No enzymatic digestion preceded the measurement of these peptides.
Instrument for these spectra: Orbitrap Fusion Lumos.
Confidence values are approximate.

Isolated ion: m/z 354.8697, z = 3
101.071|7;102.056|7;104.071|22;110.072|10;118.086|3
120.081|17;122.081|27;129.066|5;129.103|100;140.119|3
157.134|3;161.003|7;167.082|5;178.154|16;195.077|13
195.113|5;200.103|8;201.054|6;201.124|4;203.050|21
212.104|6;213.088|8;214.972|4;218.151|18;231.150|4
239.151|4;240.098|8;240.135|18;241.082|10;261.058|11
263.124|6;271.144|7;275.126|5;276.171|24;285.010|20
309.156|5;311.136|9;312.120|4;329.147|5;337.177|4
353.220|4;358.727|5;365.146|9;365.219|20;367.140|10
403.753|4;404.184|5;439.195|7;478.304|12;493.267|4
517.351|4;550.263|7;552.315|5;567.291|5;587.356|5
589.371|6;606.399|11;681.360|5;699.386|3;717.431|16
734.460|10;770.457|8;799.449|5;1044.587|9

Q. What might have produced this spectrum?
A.
1. QEAQKIFKA: 0.99

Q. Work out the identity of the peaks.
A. 101.071: a1; 102.056: E immonium; 120.081: F immonium; 201.124: y2-17; 218.151: y2; 240.098: b2-18; 241.082: b2-17; 311.136: b3-18; 312.120: b3-17; 329.147: b3; 365.219: y3; 439.195: b4-18; 478.304: y4; 517.351: internal-KIFK; 567.291: b5-18; 589.371: y5-17; 606.399: y5; 681.360: b6-17; 717.431: y6-17; 734.460: y6

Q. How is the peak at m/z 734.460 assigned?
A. At m/z 734.460 the ion is y6, which denotes the last 6 residues (QKIFKA), charge 1+.

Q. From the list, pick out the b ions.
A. b3.